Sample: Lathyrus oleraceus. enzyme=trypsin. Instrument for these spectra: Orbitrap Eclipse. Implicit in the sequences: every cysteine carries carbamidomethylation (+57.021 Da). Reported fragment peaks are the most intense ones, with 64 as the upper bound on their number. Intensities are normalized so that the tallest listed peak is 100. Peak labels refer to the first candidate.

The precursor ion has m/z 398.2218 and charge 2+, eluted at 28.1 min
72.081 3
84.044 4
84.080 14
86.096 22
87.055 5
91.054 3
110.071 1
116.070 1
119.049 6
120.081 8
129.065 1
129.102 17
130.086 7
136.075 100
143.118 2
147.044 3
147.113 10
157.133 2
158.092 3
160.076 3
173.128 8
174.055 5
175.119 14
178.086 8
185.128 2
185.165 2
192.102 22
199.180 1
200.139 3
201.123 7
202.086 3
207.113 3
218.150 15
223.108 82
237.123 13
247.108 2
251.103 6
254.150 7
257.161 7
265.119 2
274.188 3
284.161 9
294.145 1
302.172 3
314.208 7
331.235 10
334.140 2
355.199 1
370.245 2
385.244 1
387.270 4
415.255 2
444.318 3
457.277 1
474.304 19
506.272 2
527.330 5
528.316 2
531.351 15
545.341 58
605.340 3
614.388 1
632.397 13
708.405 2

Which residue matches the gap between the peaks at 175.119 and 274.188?
Measured gap 99.069 versus residue mass 99.068: a match to valine (V).

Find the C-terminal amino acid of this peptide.
R, that is, arginine.

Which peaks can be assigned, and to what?
72.081: Imm-V, 86.096: Imm-L/I, 136.075: Imm-Y, 158.092: y1-NH3, 173.128: internal SL-CO, 175.119: y1, 201.123: internal SL, 223.108: a2, 251.103: b2, 257.161: y2-NH3, 274.188: y2, 294.145: a3, 370.245: y3-NH3, 387.270: y3, 457.277: y4-NH3, 474.304: y4, 527.330: y5-H2O, 528.316: y5-NH3, 545.341: y5, 708.405: y6

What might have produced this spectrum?
SYASLVR (99%)